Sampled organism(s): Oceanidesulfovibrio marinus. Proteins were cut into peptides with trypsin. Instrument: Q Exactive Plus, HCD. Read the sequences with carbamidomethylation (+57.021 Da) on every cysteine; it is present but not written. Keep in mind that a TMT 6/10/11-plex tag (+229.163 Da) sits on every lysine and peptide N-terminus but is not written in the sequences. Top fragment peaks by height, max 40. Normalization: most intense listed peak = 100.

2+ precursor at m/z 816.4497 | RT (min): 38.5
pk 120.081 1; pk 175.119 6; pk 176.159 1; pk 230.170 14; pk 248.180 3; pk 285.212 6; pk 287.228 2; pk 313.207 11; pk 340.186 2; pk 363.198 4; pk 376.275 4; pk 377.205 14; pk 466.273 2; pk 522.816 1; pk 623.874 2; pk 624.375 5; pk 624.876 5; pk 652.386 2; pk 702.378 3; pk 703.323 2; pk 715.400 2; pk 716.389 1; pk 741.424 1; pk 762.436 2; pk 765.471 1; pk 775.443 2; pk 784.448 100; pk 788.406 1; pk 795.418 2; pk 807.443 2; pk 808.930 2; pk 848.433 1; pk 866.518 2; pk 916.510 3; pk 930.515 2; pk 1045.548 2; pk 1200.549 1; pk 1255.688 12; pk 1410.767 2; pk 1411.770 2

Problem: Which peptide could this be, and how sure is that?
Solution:
1. M(ox)PIELTPLESTR (near certain)

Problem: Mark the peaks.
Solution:
mz,ion
175.119,y1
363.198,y3
702.378,y6
916.510,y8
1045.548,y9
1255.688,y11
377.205,b1
716.389,b4
930.515,b6
652.386,b4-CH4SO
765.471,b5-CH4SO
866.518,b6-CH4SO
784.448,precursor-CH4SO++
807.443,precursor-H2O++
340.186,int(PIE)
230.170,tag ion

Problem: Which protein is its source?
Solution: Probable cytosol aminopeptidase (pepA, A0ABX6NJZ2), residues 1 to 12.

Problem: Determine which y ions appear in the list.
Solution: y1, y3, y6, y8, y9 and y11.